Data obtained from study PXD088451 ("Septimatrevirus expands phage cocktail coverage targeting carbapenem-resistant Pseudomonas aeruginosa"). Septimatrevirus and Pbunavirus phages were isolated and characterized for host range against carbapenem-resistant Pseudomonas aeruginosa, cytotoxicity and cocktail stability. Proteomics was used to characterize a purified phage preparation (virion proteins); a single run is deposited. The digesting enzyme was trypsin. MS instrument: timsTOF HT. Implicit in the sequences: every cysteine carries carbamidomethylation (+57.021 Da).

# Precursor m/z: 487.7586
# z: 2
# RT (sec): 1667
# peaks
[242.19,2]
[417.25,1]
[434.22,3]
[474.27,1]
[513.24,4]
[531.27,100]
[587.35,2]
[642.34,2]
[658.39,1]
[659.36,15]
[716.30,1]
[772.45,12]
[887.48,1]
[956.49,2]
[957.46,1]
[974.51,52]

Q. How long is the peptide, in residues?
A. A total of 9 residues.

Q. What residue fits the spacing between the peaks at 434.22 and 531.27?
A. Measured gap 97.05 versus residue mass 97.05: a match to proline (P).

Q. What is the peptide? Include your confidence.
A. SDLKPGAMR
Est. probability: 99%
Competing matches: -

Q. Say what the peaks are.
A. 242.19 (internal LK), 434.22 (y4), 531.27 (y5), 642.34 (y6-NH3), 659.36 (y6), 772.45 (y7), 887.48 (y8), 974.51 (parent)

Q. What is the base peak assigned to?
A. The annotation at m/z 531.27 is y5, which stands for the last 5 residues (PGAMR), charge 1+.

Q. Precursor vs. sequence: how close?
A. Since the calculated m/z is 487.7580, the error works out to +1.2 ppm.

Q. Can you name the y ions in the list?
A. y4, y5, y6, y7 and y8.

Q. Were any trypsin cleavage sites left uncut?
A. Missed cleavages: none.